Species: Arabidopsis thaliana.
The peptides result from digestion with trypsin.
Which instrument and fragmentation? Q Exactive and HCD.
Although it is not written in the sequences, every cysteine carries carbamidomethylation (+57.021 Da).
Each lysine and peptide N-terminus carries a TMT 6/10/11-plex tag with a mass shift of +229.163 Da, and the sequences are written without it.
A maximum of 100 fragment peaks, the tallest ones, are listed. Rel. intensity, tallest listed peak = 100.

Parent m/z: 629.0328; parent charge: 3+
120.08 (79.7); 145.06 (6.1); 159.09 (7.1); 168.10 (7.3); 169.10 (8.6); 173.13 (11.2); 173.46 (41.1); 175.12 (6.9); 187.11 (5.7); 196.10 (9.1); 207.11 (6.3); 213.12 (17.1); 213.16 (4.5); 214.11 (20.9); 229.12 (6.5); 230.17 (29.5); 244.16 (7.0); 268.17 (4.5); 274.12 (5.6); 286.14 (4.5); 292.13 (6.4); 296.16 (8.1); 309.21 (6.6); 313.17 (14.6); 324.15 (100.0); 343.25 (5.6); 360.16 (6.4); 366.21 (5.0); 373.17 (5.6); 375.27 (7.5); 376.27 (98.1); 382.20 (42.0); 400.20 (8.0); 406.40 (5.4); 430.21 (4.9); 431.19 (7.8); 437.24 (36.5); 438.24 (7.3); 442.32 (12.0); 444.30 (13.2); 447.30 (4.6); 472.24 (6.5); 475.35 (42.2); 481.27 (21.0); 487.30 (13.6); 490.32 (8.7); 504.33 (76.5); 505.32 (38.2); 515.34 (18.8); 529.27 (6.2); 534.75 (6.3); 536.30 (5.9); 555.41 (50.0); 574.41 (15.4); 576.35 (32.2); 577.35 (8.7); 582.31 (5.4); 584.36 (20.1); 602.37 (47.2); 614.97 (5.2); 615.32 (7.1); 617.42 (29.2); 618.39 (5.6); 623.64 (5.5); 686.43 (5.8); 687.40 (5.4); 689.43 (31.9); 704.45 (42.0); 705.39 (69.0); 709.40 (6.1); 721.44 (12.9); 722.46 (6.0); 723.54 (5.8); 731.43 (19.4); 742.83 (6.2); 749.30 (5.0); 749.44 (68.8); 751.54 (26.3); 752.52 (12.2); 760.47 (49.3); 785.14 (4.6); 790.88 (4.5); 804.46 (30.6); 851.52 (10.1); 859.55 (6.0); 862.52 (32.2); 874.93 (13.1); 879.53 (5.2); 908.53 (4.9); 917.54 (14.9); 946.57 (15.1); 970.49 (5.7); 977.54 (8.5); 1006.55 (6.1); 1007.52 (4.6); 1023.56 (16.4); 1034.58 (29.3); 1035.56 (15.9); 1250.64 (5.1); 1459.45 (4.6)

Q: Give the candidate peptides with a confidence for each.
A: TLASFLN(deam)GFSLQK
P(correct): 98%

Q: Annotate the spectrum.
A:
| m/z | ion |
|---|---|
| 376.27 | y1 |
| 120.08 | imm. F |
| 504.33 | y2 |
| 749.44 | b5 |
| 602.37 | b4 |
| 704.45 | y4 |
| 862.52 | b6 |
| 230.17 | tag ion |
| 1034.58 | b8 |
| 617.42 | y3 |
| 481.27 | y11^3 |
| 584.36 | b4-H2O |
| 731.43 | b5-H2O |
| 515.34 | b3 |
| 1023.56 | y7 |
| 487.30 | y2-NH3 |
| 444.30 | b2 |
| 721.44 | a5 |
| 851.52 | y5 |
| 977.54 | b7 |
| 244.16 | y2-NH3^2 |
| 309.21 | y3^2 |
| 292.13 | int(GFS) |
| 1006.55 | y7-NH3 |
| 686.43 | y4-H2O |
| 274.12 | int(GFS-H2O) |
| 1250.64 | b10-H2O |
| 908.53 | y6 |
| 286.14 | int(LN(deam)G) |